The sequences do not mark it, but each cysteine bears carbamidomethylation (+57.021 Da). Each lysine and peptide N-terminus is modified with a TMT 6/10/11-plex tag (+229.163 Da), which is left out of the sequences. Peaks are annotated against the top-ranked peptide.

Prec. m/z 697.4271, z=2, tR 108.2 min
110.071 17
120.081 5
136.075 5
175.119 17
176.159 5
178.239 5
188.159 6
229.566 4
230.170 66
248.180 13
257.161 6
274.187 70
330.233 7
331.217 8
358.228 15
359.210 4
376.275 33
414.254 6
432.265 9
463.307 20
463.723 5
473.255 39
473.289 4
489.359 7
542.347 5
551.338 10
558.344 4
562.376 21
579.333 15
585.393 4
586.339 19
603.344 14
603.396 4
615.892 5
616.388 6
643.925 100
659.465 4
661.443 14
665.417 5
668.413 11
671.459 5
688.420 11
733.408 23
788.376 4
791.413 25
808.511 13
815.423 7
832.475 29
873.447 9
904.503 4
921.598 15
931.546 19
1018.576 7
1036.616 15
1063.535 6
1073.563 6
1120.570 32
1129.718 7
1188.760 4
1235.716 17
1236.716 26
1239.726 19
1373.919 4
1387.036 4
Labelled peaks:
y1	376.275
y2	463.307
y3	562.376
y4	661.443
y5	808.511
y6	921.598
y7	1036.616
b1	358.228
b2	473.255
b3	586.339
b4	733.408
b5	832.475
b6	931.546
b7	1018.576
a1	330.233
a3	558.344
prec-H2O^2+	688.420
Imm-F	120.081
whole tag	230.170
Putative peptide: QDLFVVSK (high)
Calculated mass: 1392.8382 Da
Precursor error: +1.0 ppm
Intensity explained: 40%
Bonds covered: 7 of 7
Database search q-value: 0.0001
Order not shown by the fragments: none

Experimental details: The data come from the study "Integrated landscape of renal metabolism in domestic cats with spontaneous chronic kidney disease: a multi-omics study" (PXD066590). The sample is from Felis catus. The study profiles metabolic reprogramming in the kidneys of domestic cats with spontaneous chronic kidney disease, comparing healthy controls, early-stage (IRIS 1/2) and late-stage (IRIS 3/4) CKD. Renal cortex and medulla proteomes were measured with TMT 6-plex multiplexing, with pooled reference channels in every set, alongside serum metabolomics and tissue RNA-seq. The sample: material: kidney cortex. Proteolysis was carried out with trypsin. Data acquired on Orbitrap Fusion Lumos.